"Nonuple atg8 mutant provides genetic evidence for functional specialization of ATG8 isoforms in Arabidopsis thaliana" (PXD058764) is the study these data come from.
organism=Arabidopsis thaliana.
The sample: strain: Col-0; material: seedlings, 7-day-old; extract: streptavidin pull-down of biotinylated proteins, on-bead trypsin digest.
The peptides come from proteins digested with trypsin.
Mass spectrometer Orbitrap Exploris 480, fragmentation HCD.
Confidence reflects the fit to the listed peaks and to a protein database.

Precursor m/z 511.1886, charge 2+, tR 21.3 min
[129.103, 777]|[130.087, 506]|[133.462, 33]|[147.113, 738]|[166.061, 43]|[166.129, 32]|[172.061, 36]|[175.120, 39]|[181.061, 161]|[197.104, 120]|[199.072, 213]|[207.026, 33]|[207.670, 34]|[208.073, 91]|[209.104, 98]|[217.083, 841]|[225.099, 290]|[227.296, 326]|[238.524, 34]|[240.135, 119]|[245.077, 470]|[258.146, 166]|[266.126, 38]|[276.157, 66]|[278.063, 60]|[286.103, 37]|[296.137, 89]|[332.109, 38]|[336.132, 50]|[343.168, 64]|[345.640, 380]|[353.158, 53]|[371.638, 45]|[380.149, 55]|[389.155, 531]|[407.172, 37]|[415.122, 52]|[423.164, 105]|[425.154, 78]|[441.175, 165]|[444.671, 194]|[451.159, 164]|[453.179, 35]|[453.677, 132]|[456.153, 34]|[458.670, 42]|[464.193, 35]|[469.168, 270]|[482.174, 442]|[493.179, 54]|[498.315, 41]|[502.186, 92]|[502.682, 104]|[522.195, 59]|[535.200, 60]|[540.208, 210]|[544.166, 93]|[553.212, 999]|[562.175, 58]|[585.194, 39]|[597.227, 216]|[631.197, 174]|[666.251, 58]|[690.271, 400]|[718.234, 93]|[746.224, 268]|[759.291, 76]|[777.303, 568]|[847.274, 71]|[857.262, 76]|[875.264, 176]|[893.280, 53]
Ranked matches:
- DESHAGC[Methylthio]EK	confident, 99%
Formula: C38H60N12O17S2
Theoretical neutral mass: 1020.3641 Da
Precursor error: -1.4 ppm
Source protein: Albumin (ALB, P02769)
Position in protein: 80-88
Measured neutral mass: 1020.363 Da
Stretches of unproven order: none
Annotation: 553.212 [y5+], 217.083 [a2+], 129.103 [y1-H2O+], 147.113 [y1+], 777.303 [y7+], 389.155 [y7++], 130.087 [y1-NH3+], 245.077 [b2+], 482.174 [y4+], 690.271 [y6+], 345.640 [y6++], 225.099 [internal-SH], 469.168 [b4+], 746.224 [b7+], 597.227 [b6+], 540.208 [b5+], 444.671 [y8-H2O++], 875.264 [b8+], 258.146 [y2-H2O+], 441.175 [a4+], 451.159 [b4-H2O+], 453.677 [y8++], 197.104 [internal-SH-CO], 502.682 [p-NH3++], 209.104 [internal-HA], 718.234 [a7+], 502.186 [p-H2O++], 296.137 [internal-SHA], 425.154 [y3+], 759.291 [y7-H2O+], 857.262 [b8-H2O+], 847.274 [a8+], 276.157 [y2+], 535.200 [y5-H2O+], 278.063 [internal-AGC[Methylthio]], 522.195 [b5-H2O+], 380.149 [y7-H2O++], 353.158 [internal-SHAG], 415.122 [internal-HAGC[Methylthio]], 266.126 [internal-HAG], 332.109 [b3+], 207.026 [internal-GC[Methylthio]]